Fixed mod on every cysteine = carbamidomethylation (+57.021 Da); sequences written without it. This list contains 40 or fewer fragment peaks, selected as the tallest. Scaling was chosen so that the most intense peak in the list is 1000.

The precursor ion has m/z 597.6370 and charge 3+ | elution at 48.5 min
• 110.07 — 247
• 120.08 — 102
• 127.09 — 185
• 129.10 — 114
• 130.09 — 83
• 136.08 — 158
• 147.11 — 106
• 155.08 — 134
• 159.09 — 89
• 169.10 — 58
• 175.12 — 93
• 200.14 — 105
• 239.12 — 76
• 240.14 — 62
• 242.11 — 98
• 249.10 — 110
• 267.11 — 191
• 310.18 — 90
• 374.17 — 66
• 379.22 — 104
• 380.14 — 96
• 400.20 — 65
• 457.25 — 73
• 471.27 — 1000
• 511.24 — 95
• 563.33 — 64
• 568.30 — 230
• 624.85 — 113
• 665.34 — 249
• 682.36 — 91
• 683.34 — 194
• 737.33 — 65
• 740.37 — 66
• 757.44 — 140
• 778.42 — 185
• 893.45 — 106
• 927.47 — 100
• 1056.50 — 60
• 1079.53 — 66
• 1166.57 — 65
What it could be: {"GPSWDLPAAPGRDPAAGR": "highly likely, 90%"}
PTMs: none; Molecular formula: C78H119N25O24; Calculated mass: 1789.8860 Da; Error: +1.8 ppm; Intensity explained: 39%; Organism: Homo sapiens; Neutral mass: 1789.889 Da; Stretches of unproven order: G1-P2, P7-D13, P14-G17
Identified fragments: 127.09 a2; 155.08 b2; 159.09 W immonium; 175.12 y1; 240.14 PAA internal; 242.11 b3; 471.27 y5; 568.30 y12^2; 624.85 y13^2; 682.36 y14^2

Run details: The sample was prepared from Homo sapiens. Precursors were fragmented using HCD.